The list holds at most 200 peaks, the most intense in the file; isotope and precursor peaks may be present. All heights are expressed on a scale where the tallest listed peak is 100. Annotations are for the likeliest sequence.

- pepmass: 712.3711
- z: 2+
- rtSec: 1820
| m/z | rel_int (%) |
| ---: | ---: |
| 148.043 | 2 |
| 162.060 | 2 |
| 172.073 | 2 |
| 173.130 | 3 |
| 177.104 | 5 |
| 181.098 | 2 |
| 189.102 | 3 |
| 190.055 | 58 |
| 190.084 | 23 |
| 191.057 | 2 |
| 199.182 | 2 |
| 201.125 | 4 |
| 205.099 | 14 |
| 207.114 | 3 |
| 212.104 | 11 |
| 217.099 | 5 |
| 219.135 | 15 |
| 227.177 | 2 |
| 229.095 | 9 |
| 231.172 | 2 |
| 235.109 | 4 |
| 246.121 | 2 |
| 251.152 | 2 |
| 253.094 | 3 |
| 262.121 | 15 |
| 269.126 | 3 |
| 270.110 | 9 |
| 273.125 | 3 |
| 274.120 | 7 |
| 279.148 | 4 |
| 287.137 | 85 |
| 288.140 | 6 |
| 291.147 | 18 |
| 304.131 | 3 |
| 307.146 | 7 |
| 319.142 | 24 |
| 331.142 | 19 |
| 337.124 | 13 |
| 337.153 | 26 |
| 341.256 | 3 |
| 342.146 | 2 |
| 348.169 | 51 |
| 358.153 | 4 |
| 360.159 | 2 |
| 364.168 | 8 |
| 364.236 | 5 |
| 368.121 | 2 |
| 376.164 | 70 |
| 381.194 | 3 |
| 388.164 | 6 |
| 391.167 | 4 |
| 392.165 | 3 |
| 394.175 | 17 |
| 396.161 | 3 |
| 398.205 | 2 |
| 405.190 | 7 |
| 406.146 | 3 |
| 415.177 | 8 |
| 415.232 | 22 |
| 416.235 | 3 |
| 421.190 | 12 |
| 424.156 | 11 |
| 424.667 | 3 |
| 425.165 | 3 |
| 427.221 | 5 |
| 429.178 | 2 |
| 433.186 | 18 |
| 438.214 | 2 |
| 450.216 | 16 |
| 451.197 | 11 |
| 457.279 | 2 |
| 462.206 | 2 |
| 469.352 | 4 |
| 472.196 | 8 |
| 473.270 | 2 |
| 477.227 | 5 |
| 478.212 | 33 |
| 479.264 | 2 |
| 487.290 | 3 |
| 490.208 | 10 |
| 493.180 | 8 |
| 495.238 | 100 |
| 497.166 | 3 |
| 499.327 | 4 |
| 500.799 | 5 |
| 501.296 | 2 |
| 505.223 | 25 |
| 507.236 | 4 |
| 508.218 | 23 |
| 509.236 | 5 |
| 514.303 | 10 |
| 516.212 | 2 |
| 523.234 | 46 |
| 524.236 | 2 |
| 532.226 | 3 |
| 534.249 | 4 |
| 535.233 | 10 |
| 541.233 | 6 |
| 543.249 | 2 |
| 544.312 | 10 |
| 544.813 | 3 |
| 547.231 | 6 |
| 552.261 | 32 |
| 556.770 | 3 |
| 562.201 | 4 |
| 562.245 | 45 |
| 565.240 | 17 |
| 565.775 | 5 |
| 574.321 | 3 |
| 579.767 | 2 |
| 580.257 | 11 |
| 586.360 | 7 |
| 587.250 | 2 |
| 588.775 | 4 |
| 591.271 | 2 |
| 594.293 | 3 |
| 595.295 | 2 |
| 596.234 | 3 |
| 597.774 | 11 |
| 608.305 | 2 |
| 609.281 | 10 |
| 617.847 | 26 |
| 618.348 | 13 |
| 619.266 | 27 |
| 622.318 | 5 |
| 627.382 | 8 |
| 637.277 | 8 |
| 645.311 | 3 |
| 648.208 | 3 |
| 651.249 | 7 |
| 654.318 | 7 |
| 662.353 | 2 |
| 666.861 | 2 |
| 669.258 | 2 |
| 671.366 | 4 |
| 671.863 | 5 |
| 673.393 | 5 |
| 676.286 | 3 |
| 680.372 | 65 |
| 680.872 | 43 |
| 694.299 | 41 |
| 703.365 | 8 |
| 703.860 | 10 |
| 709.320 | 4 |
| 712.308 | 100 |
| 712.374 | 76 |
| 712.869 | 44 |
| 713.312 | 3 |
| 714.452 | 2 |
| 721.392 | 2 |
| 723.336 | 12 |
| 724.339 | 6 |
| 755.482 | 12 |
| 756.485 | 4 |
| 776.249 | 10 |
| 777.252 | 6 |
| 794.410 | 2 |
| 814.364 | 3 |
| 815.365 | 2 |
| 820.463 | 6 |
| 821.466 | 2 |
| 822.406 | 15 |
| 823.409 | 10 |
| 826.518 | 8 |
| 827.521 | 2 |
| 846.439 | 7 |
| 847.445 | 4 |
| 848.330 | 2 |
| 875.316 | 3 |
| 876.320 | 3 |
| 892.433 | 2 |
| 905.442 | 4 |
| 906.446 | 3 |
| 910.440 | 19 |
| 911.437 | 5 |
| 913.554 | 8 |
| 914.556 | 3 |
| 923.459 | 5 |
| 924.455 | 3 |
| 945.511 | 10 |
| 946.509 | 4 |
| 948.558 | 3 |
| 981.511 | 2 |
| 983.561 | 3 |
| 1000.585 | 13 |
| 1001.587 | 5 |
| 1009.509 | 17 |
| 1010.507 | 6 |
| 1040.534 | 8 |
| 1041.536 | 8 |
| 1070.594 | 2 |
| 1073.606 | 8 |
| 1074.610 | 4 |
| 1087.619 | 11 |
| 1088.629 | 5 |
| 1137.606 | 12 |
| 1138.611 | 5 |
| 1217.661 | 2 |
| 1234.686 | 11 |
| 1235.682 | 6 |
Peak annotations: 190.084 y2, 287.137 y3, 415.232 y4, 514.303 y5, 627.382 y6, 755.482 y7, 826.518 y8, 913.554 y9, 457.279 y9^2, 1000.585 y10, 500.799 y10^2, 1087.619 y11, 544.312 y11^2, 1234.686 y12, 617.847 y12^2, 190.055 b1, 337.124 b2, 424.156 b3, 669.258 b6, 910.440 b8, 1009.509 b9, 1137.606 b10, 172.073 y2-H2O, 269.126 y3-H2O, 270.110 y3-NH3, 398.205 y4-NH3, 983.561 y10-NH3, 1070.594 y11-NH3, 1217.661 y12-NH3, 273.125 b2-CH4SO, 360.159 b3-CH4SO, 406.146 b3-H2O, 493.180 b4-H2O, 651.249 b6-H2O, 846.439 b8-CH4SO, 892.433 b8-H2O, 945.511 b9-CH4SO, 1073.606 b10-CH4SO, 162.060 a1, 396.161 a3, 981.511 a9, 680.372 prec-CH4SO^2, 703.365 prec-H2O^2, 703.860 prec-NH3^2, 712.374 prec^2, 341.256 internal KIV, 469.352 internal KIVK, 191.057 b1 13C, 288.140 y3 13C, 416.235 y4 13C, 501.296 y10^2 13C, 544.813 y11^2 13C, 618.348 y12^2 13C, 680.872 prec-CH4SO^2 13C, 712.869 prec^2 13C, 756.485 y7 13C, 827.521 y8 13C, 847.445 b8-CH4SO 13C, 911.437 b8 13C, 914.556 y9 13C, 946.509 b9-CH4SO 13C, 1001.587 y10 13C, 1010.507 b9 13C, 1074.610 b10-CH4SO 13C, 1088.629 y11 13C, 1138.611 b10 13C, 1235.682 y12 13C
Possible sequences:
1. (+42.01)-M(+15.99)FSSSAKIVKPNG, probability 0.99
Theoretical neutral mass: 1422.7177 Da | Error: +7.0 ppm | Matched intensity: 38% | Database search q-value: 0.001 | From protein: Small ribosomal subunit protein eS7 (RPS7, P62081) | Species: Homo sapiens | Precursor neutral mass: 1422.728 Da

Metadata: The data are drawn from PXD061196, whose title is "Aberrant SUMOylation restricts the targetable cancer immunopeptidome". Material from Homo sapiens was analysed. The study asks how aberrant SUMOylation shapes the HLA class-I immunopeptidome of lymphoma and other cancer cells. A panel of lymphoma cell lines was profiled by HLA-I ligandomics, and selected lines were treated with the SUMOylation inhibitor subasumstat (TAK-981), IFN-gamma or both. This deposit holds a single HLA class-I ligand run from one untreated panel cell line. Recorded for this sample: strain: Karpas-1106P; material: cells (cell line); health: primary mediastinal large B-cell lymphoma; extract: HLA class-I bound peptides (W6/32 immunopurification). A protease was not used on the sample before the peptides were measured. Note that the data were acquired on Q Exactive with HCD fragmentation.